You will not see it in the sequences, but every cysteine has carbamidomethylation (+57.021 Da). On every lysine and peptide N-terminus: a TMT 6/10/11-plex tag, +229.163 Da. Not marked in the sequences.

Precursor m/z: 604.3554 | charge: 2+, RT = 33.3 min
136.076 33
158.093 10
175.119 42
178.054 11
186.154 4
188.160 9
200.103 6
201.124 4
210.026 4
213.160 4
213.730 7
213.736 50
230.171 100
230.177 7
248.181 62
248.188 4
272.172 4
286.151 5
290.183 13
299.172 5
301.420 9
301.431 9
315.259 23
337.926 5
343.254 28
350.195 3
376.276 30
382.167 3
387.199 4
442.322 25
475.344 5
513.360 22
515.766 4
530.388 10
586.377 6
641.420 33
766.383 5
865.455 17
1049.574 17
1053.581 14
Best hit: IVAQYTQR
Confidence: 99%
Lower-ranked matches: nothing close
Elemental formula: C51[13C]4H91N14[15N]O15
Intensity explained: 54%
Bond coverage: 5 of 7
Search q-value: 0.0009
Order taken from the database: Y5-Q7
Ions assigned: tag ion = 230.171, y1 = 175.119, Y immonium = 136.076, b4 = 641.420, b1 = 343.254, b2 = 442.322, a1 = 315.259, b3 = 513.360, y7 = 865.455, y1-NH3 = 158.093, y6 = 766.383, int(VAQ) = 299.172, y2-NH3 = 286.151, y3-NH3 = 387.199

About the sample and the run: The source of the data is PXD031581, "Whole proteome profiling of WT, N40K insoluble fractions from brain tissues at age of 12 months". Organism(s): Mus musculus. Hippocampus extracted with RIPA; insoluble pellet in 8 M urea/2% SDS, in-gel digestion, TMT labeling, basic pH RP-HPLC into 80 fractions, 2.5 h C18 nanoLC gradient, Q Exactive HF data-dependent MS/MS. Proteins were proteolysed with trypsin. The mass spectrometer used was Q Exactive HF, with HCD as the fragmentation method.